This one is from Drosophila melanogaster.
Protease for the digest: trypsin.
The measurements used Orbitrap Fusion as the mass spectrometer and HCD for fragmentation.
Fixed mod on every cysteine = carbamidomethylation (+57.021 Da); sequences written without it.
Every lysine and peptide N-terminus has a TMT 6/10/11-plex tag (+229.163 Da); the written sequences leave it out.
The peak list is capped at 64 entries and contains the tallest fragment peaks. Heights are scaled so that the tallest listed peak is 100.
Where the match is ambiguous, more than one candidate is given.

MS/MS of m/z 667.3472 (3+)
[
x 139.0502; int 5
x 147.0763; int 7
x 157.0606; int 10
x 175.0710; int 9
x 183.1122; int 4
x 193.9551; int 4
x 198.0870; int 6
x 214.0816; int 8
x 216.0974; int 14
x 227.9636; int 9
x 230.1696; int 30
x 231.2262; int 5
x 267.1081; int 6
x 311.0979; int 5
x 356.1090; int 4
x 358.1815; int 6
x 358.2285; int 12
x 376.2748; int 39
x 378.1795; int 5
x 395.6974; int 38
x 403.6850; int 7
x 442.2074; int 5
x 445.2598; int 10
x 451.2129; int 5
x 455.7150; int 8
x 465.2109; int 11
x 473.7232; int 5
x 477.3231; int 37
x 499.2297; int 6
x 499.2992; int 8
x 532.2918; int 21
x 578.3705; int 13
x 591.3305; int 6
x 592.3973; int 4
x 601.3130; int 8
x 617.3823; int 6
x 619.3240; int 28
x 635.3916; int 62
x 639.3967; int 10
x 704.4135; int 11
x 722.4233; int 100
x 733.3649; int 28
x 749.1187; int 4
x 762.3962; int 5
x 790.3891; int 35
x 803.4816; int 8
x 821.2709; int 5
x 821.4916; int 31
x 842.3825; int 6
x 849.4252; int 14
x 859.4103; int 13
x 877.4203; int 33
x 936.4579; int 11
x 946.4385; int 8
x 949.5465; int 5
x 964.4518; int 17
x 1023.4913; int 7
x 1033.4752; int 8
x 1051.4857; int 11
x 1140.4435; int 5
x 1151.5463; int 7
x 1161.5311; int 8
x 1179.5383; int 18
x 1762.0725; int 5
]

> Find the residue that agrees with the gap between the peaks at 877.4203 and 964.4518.
The peaks are 87.0315 apart, matching serine (S) with residue mass 87.0320.

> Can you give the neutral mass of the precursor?
1999.020 Da, i.e. (m/z − 1.00728) × 3.

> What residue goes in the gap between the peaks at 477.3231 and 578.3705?
The spacing of 101.0474 matches threonine (T), whose residue mass is 101.0477.

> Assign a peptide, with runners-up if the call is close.
QSSSNGSSSQVSGTTK (firm)

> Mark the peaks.
722.42 y5+
635.39 y4+
376.27 y1+
477.32 y2+
790.39 b6+
877.42 b7+
821.49 y6+
230.17 tag ion
619.32 b4+
733.36 b5+
532.29 b3+
1179.54 b10+
964.45 b8+
216.10 internal-SQ
849.43 a7+
578.37 y3+
859.41 b7-H2O+
358.23 b1+
936.46 a8+
704.41 y5-H2O+
1051.49 b9+
445.26 b2+
157.06 internal-SS-H2O
175.07 internal-SS
601.31 b4-H2O+
946.44 b8-H2O+
803.48 y6-H2O+
1033.48 b9-H2O+
1161.53 b10-H2O+
1023.49 a9+
1151.55 a10+
147.08 internal-SS-CO
591.33 a4+
617.38 y4-H2O+
198.09 internal-SQ-H2O
762.40 a6+
949.55 y7+